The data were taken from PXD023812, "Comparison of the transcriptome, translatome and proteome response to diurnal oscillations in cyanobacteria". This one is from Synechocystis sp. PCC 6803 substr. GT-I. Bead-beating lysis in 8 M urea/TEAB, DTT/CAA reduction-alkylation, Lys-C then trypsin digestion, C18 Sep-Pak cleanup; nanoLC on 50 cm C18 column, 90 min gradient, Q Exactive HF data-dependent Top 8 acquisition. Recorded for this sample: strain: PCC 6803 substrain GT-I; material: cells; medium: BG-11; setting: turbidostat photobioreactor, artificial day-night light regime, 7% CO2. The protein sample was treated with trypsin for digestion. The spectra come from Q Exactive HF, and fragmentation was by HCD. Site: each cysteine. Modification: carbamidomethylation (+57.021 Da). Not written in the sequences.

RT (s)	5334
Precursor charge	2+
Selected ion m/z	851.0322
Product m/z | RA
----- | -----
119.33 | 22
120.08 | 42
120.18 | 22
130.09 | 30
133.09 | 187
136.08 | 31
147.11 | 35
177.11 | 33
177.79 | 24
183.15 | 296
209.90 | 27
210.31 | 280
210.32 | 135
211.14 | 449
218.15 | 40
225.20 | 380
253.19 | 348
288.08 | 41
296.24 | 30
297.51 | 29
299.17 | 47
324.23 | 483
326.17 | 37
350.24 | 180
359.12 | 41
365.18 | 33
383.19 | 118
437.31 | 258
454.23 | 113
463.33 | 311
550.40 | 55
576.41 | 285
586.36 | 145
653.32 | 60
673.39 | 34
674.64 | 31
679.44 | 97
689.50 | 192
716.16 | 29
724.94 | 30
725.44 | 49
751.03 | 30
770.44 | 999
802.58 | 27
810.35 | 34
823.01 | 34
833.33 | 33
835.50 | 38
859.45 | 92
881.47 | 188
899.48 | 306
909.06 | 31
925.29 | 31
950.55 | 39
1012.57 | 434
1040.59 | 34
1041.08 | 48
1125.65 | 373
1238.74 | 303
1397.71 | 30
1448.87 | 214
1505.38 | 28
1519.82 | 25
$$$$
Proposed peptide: [Delta:H(2)C(2)]-LLPIILLEPSPSALAK, probability 0.85
Modifications: an acetaldehyde adduct on the N-terminus
Theoretical neutral mass: 1700.0488 Da
Intensity explained: 77%
Cleavages seen: 11 of 15
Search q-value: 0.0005
Source protein: Circadian clock oscillator protein KaiA (kaiA, P74644)
Protein positions: 74-89
Measured neutral mass: 1700.050 Da
Order taken from the database: L1-L2, P11-L14
Labelled peaks: y1 +K (147.11); y2 +A (218.15); y6 (586.36); y7 +S (673.39); y8 +P (770.44); y9 +E (899.48); y10 +L (1012.57); y11 +L (1125.65); y12 +I (1238.74); y14 +PI (1448.87); y14(2+) (724.94); b2 +[Delta:H(2)C(2)]-LL (253.19); b3 +P (350.24); b4 +I (463.33); b5 +I (576.41); b6 +L (689.50); b7 +L (802.58); y1-NH3 (130.09); y9-H2O (881.47); a2 (225.20); internal LP-CO (183.15); internal LP (211.14); internal LPI (324.23); internal LPII (437.31); internal PIILL (550.40); internal PIILLE (679.44); y14(2+) M+1 (725.44)